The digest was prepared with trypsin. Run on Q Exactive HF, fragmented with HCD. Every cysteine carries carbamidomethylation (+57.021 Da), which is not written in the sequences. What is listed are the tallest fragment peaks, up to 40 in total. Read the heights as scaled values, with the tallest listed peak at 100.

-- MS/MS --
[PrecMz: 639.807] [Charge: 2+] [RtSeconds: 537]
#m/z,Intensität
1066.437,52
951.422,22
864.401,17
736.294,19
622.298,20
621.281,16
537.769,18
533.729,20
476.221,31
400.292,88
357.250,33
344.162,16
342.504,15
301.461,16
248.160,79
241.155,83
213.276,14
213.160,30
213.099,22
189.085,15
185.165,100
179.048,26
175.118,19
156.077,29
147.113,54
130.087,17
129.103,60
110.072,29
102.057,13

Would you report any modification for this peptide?
The answer is no.

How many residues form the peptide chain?
Residue count: 11.

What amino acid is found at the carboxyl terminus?
The residue is lysine (K).

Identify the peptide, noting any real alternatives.
LVDSKDEEDTK
Confidence in the match: secure, 99%

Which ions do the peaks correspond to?
185.165 -> a2; 248.160 -> y2; 129.103 -> y1-18; 147.113 -> y1; 1066.437 -> y9; 476.221 -> y8(2+); 213.160 -> b2; 951.422 -> y8; 533.729 -> y9(2+); 736.294 -> y6; 130.087 -> y1-17; 864.401 -> y7; 621.281 -> y5; 102.057 -> imm. E

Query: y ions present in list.
y1, y2, y5, y6, y7, y8 and y9.

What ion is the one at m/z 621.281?
m/z 621.281 represents y5, namely the last 5 residues (EEDTK), charge 1+.

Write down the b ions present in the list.
b2.

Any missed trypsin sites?
n = 1; after K5.